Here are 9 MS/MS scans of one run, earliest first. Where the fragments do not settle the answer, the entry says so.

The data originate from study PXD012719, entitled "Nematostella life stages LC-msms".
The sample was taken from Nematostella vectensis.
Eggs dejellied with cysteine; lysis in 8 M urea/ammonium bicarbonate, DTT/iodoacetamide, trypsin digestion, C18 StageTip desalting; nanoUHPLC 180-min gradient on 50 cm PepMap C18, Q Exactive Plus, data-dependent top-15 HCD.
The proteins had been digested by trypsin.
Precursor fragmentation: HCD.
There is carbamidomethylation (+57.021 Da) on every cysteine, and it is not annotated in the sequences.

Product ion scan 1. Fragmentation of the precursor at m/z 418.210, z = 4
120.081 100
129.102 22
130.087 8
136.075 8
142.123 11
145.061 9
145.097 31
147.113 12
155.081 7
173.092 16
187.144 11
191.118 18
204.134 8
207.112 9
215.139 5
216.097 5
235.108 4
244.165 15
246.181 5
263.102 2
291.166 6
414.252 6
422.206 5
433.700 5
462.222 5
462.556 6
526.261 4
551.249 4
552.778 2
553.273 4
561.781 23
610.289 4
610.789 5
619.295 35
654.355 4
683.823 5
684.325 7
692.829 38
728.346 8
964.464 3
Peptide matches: {"ITAFDATRKDEMSGK": "confident"}
Elemental formula: C70H116N20O25S; Share of listed intensity explained: 82%
Identified fragments:
120.081 100 <immonium F>
129.102 22 <y1-H2O>
130.087 8 <y1-NH3>
136.075 8 <unassigned>
142.123 11 <unassigned>
145.061 9 <internal-SG>
145.097 31 <internal-TA-CO>
147.113 12 <y1>
155.081 7 <internal-TA-H2O>
173.092 16 <internal-TA>
187.144 11 <a2>
191.118 18 <unassigned>
204.134 8 <y2>
207.112 9 <unassigned>
215.139 5 <b2>
216.097 5 <unassigned>
235.108 4 <internal-FD-CO>
244.165 15 <unassigned>
246.181 5 <unassigned>
263.102 2 <internal-FD>
291.166 6 <y3>
414.252 6 <unassigned>
422.206 5 <y4>
433.700 5 <unassigned>
462.222 5 <y12^3+>
462.556 6 <y12^3+ M+1>
526.261 4 <y9^2+>
551.249 4 <y5>
552.778 2 <y10-H2O^2+>
553.273 4 <y10-NH3^2+>
561.781 23 <y10^2+>
610.289 4 <y11-H2O^2+>
610.789 5 <y11-H2O^2+ M+1>
619.295 35 <y11^2+>
654.355 4 <unassigned>
683.823 5 <y12-H2O^2+>
684.325 7 <y12-H2O^2+ M+1>
692.829 38 <y12^2+>
728.346 8 <y13^2+>
964.464 3 <unassigned>

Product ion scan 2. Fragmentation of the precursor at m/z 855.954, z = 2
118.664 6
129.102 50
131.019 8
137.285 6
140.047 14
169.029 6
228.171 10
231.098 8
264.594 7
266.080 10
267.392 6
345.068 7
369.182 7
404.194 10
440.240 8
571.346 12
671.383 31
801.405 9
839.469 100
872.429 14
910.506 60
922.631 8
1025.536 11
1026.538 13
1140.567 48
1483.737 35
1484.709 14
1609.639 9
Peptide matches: {"KVTEIDDAPAPAQLSR": "fairly confident"}
Elemental formula: C73H123N21O26; Share of listed intensity explained: 67%
Identified fragments:
118.664 6 <unassigned>
129.102 50 <unassigned>
131.019 8 <unassigned>
137.285 6 <unassigned>
140.047 14 <unassigned>
169.029 6 <unassigned>
228.171 10 <b2>
231.098 8 <internal-TE>
264.594 7 <unassigned>
266.080 10 <unassigned>
267.392 6 <unassigned>
345.068 7 <unassigned>
369.182 7 <unassigned>
404.194 10 <unassigned>
440.240 8 <unassigned>
571.346 12 <b5>
671.383 31 <y6>
801.405 9 <b7>
839.469 100 <y8>
872.429 14 <b8>
910.506 60 <y9>
922.631 8 <unassigned>
1025.536 11 <y10>
1026.538 13 <y10 M+1>
1140.567 48 <y11>
1483.737 35 <y14>
1484.709 14 <unassigned>
1609.639 9 <unassigned>

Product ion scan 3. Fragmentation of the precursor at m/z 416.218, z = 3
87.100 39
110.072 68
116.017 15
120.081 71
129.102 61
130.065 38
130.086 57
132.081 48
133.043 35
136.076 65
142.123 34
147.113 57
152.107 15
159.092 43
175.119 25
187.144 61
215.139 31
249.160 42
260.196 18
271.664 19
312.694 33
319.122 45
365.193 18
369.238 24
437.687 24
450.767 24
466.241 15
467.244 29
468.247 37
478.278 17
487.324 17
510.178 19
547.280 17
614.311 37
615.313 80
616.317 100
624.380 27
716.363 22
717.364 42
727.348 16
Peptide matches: {"CWYIHNLLK": "confident"}
Elemental formula: C59H87N15O13S; Share of listed intensity explained: 48%
Identified fragments:
87.100 39 <unassigned>
110.072 68 <immonium H>
116.017 15 <unassigned>
120.081 71 <unassigned>
129.102 61 <y1-H2O>
130.065 38 <unassigned>
130.086 57 <y1-NH3>
132.081 48 <unassigned>
133.043 35 <a1>
136.076 65 <immonium Y>
142.123 34 <unassigned>
147.113 57 <y1>
152.107 15 <unassigned>
159.092 43 <immonium W>
175.119 25 <unassigned>
187.144 61 <y3^2+>
215.139 31 <unassigned>
249.160 42 <unassigned>
260.196 18 <y2>
271.664 19 <unassigned>
312.694 33 <y5^2+>
319.122 45 <a2>
365.193 18 <internal-IHN>
369.238 24 <y6^2+>
437.687 24 <b6^2+>
450.767 24 <y7^2+>
466.241 15 <unassigned>
467.244 29 <unassigned>
468.247 37 <unassigned>
478.278 17 <internal-IHNL>
487.324 17 <y4>
510.178 19 <b3>
547.280 17 <unassigned>
614.311 37 <unassigned>
615.313 80 <unassigned>
616.317 100 <unassigned>
624.380 27 <y5>
716.363 22 <unassigned>
717.364 42 <unassigned>
727.348 16 <unassigned>

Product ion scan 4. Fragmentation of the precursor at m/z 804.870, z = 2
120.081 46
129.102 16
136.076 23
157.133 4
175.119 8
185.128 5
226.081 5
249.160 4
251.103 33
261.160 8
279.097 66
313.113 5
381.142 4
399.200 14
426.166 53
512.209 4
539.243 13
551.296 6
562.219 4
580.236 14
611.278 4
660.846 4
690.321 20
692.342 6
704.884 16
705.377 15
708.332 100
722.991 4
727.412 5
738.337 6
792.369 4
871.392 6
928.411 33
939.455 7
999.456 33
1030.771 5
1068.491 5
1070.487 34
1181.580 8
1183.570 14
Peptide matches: {"DYFLAAGYPPDHDK": "confident"}
Elemental formula: C75H101N17O23; Share of listed intensity explained: 80%
Identified fragments:
120.081 46 <immonium F>
129.102 16 <y1-H2O>
136.076 23 <immonium Y>
157.133 4 <internal-LA-CO>
175.119 8 <unassigned>
185.128 5 <internal-LA>
226.081 5 <unassigned>
249.160 4 <unassigned>
251.103 33 <a2>
261.160 8 <internal-FL>
279.097 66 <b2>
313.113 5 <unassigned>
381.142 4 <unassigned>
399.200 14 <y3>
426.166 53 <b3>
512.209 4 <unassigned>
539.243 13 <b4>
551.296 6 <unassigned>
562.219 4 <unassigned>
580.236 14 <unassigned>
611.278 4 <y5>
660.846 4 <unassigned>
690.321 20 <y6-H2O>
692.342 6 <unassigned>
704.884 16 <unassigned>
705.377 15 <unassigned>
708.332 100 <y6>
722.991 4 <unassigned>
727.412 5 <unassigned>
738.337 6 <b7>
792.369 4 <unassigned>
871.392 6 <y7>
928.411 33 <y8>
939.455 7 <unassigned>
999.456 33 <y9>
1030.771 5 <unassigned>
1068.491 5 <unassigned>
1070.487 34 <y10>
1181.580 8 <unassigned>
1183.570 14 <y11>

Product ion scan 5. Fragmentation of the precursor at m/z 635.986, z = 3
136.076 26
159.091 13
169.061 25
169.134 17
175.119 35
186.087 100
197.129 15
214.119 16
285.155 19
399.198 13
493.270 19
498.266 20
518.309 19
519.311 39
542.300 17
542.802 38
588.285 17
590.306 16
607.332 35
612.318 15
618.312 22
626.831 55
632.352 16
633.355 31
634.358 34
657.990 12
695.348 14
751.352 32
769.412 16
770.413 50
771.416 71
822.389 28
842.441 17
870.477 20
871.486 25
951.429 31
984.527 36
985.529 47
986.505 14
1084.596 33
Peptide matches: {"TKPIECIIEAYNNGQR": "fairly confident"}
Elemental formula: C81H132N24O27S; Share of listed intensity explained: 17%
Identified fragments:
136.076 26 <immonium Y>
159.091 13 <unassigned>
169.061 25 <unassigned>
169.134 17 <unassigned>
175.119 35 <y1>
186.087 100 <unassigned>
197.129 15 <unassigned>
214.119 16 <unassigned>
285.155 19 <unassigned>
399.198 13 <unassigned>
493.270 19 <unassigned>
498.266 20 <unassigned>
518.309 19 <unassigned>
519.311 39 <unassigned>
542.300 17 <unassigned>
542.802 38 <unassigned>
588.285 17 <y5>
590.306 16 <unassigned>
607.332 35 <unassigned>
612.318 15 <unassigned>
618.312 22 <unassigned>
626.831 55 <unassigned>
632.352 16 <unassigned>
633.355 31 <unassigned>
634.358 34 <unassigned>
657.990 12 <unassigned>
695.348 14 <unassigned>
751.352 32 <y6>
769.412 16 <unassigned>
770.413 50 <unassigned>
771.416 71 <unassigned>
822.389 28 <y7>
842.441 17 <b7>
870.477 20 <unassigned>
871.486 25 <unassigned>
951.429 31 <y8>
984.527 36 <unassigned>
985.529 47 <unassigned>
986.505 14 <unassigned>
1084.596 33 <unassigned>

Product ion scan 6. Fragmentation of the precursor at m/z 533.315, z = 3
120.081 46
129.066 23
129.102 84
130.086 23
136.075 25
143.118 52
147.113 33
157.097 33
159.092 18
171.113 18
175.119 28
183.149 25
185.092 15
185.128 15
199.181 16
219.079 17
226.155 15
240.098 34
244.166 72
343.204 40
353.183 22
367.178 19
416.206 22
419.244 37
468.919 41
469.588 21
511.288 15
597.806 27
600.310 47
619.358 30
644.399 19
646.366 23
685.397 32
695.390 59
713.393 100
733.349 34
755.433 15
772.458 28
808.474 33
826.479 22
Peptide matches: {"SIRDQLIQSVTIPK": "fairly confident"}
Elemental formula: C70H124N20O22; Share of listed intensity explained: 45%
Identified fragments:
120.081 46 <unassigned>
129.066 23 <unassigned>
129.102 84 <y1-H2O>
130.086 23 <y1-NH3>
136.075 25 <unassigned>
143.118 52 <unassigned>
147.113 33 <y1>
157.097 33 <unassigned>
159.092 18 <unassigned>
171.113 18 <unassigned>
175.119 28 <unassigned>
183.149 25 <unassigned>
185.092 15 <unassigned>
185.128 15 <unassigned>
199.181 16 <unassigned>
219.079 17 <unassigned>
226.155 15 <y2-H2O>
240.098 34 <unassigned>
244.166 72 <y2>
343.204 40 <unassigned>
353.183 22 <unassigned>
367.178 19 <unassigned>
416.206 22 <unassigned>
419.244 37 <unassigned>
468.919 41 <unassigned>
469.588 21 <unassigned>
511.288 15 <unassigned>
597.806 27 <unassigned>
600.310 47 <b5>
619.358 30 <unassigned>
644.399 19 <y6>
646.366 23 <unassigned>
685.397 32 <a6>
695.390 59 <b6-H2O>
713.393 100 <b6>
733.349 34 <unassigned>
755.433 15 <y7-NH3>
772.458 28 <y7>
808.474 33 <b7-H2O>
826.479 22 <b7>

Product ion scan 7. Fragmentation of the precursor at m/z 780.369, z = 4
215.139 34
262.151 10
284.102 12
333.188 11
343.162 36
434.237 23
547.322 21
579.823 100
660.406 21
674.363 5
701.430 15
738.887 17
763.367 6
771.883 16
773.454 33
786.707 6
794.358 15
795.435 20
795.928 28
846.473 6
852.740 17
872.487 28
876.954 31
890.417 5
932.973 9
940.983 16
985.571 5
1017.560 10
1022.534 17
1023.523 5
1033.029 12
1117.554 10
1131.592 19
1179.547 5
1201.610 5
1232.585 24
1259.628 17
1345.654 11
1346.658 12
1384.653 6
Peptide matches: {"TGAWSAGSNDQYQYLEFQFSHPTKVTR": "fairly confident"}
Elemental formula: C140H200N38O44; Share of listed intensity explained: 17%
Identified fragments:
215.139 34 <unassigned>
262.151 10 <unassigned>
284.102 12 <unassigned>
333.188 11 <unassigned>
343.162 36 <unassigned>
434.237 23 <unassigned>
547.322 21 <unassigned>
579.823 100 <unassigned>
660.406 21 <unassigned>
674.363 5 <y11^2+>
701.430 15 <y6>
738.887 17 <y12^2+>
763.367 6 <unassigned>
771.883 16 <unassigned>
773.454 33 <unassigned>
786.707 6 <unassigned>
794.358 15 <unassigned>
795.435 20 <y13^2+>
795.928 28 <unassigned>
846.473 6 <unassigned>
852.740 17 <unassigned>
872.487 28 <unassigned>
876.954 31 <y14^2+>
890.417 5 <unassigned>
932.973 9 <unassigned>
940.983 16 <y15^2+>
985.571 5 <unassigned>
1017.560 10 <unassigned>
1022.534 17 <y16^2+>
1023.523 5 <unassigned>
1033.029 12 <unassigned>
1117.554 10 <unassigned>
1131.592 19 <unassigned>
1179.547 5 <unassigned>
1201.610 5 <unassigned>
1232.585 24 <unassigned>
1259.628 17 <unassigned>
1345.654 11 <unassigned>
1346.658 12 <unassigned>
1384.653 6 <unassigned>

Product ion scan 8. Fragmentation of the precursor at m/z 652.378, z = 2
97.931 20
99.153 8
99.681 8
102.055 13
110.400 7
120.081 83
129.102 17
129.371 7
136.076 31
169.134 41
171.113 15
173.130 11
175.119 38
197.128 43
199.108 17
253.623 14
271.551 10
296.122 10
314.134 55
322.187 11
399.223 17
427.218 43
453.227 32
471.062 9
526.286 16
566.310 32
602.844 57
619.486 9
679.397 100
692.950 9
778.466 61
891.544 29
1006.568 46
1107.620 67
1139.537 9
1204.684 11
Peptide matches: {"VPTDLVLLMFR": "confident"}
Elemental formula: C61H102N14O15S; Share of listed intensity explained: 80%
Identified fragments:
97.931 20 <unassigned>
99.153 8 <unassigned>
99.681 8 <unassigned>
102.055 13 <unassigned>
110.400 7 <unassigned>
120.081 83 <immonium F>
129.102 17 <unassigned>
129.371 7 <unassigned>
136.076 31 <unassigned>
169.134 41 <a2>
171.113 15 <internal-PT-CO>
173.130 11 <unassigned>
175.119 38 <y1>
197.128 43 <b2>
199.108 17 <internal-PT>
253.623 14 <unassigned>
271.551 10 <unassigned>
296.122 10 <internal-PTD-H2O>
314.134 55 <internal-PTD>
322.187 11 <y2>
399.223 17 <unassigned>
427.218 43 <internal-PTDL>
453.227 32 <y3>
471.062 9 <unassigned>
526.286 16 <b5>
566.310 32 <y4>
602.844 57 <y10^2+>
619.486 9 <unassigned>
679.397 100 <y5>
692.950 9 <unassigned>
778.466 61 <y6>
891.544 29 <y7>
1006.568 46 <y8>
1107.620 67 <y9>
1139.537 9 <unassigned>
1204.684 11 <y10>

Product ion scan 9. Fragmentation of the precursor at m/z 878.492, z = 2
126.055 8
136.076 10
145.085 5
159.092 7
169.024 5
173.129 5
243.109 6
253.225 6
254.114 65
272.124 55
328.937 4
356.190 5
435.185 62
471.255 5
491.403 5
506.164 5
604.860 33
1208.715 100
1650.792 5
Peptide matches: {"(+42.01)-TQYLPPNLLALFAPR": "tentative"}
Identified fragments:
126.055 8 <unassigned>
136.076 10 <immonium Y>
145.085 5 <unassigned>
159.092 7 <unassigned>
169.024 5 <unassigned>
173.129 5 <unassigned>
243.109 6 <unassigned>
253.225 6 <unassigned>
254.114 65 <b2-H2O>
272.124 55 <b2>
328.937 4 <unassigned>
356.190 5 <unassigned>
435.185 62 <b3>
471.255 5 <unassigned>
491.403 5 <unassigned>
506.164 5 <unassigned>
604.860 33 <y11^2+>
1208.715 100 <y11>
1650.792 5 <unassigned>